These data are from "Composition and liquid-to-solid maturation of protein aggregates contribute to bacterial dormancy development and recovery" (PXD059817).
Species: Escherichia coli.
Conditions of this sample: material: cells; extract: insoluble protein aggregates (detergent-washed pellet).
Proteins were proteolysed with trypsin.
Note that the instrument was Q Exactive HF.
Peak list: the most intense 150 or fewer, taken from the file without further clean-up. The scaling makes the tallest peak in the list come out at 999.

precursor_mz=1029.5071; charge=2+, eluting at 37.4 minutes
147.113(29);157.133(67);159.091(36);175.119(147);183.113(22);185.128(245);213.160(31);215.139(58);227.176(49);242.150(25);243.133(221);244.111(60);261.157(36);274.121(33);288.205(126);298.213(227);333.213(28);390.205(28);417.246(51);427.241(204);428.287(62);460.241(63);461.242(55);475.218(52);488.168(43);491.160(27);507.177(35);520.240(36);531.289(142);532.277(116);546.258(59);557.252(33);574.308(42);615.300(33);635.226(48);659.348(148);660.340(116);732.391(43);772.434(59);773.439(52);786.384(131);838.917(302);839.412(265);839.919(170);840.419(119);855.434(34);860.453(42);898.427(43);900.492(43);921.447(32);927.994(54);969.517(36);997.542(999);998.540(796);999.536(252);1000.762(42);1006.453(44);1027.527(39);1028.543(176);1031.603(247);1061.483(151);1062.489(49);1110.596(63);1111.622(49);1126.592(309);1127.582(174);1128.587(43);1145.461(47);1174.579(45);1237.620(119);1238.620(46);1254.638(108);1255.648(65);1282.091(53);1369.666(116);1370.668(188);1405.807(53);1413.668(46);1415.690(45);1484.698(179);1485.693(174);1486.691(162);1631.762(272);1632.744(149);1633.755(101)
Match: ALLEFDDQEPQLQNEIR (99%)
Elemental formula: C89H140N24O32
Monoisotopic mass: 2057.0065 Da
Precursor mass error: -3.4 ppm
Bond coverage: 15 of 16
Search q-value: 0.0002
Protein: Phosphoenolpyruvate synthase (ppsA, P23538)
Position in protein: 526-542
Observed mass: 2057.000 Da
Residues whose order the peaks leave open: A1-L2
Annotated peaks: y8+ 997.54; y8+ 13C 998.54; y9+ 1126.59; y13+ 1631.76; y8+ 13C2 999.54; b2+ 185.13; b3+ 298.21; int LE 243.13; y11+ 13C 1370.67; y12+ 1484.70; y12+ 13C 1485.69; y12+ 13C2 1486.69; b9+ 1061.48; y5+ 659.35; y1+ 175.12; y4+ 531.29; y2+ 288.21; y10-NH3+ 1237.62; y11+ 1369.67; y10+ 1254.64; a2+ 157.13; y10+ 13C 1255.65; y6+ 772.43; int LE-CO 215.14; y6+ 13C 773.44; y3+ 417.25; int LL 227.18; b9+ 13C 1062.49; y10-NH3+ 13C 1238.62; y7+ 900.49; int EFDD 507.18; int LEF 390.21; int QL 242.15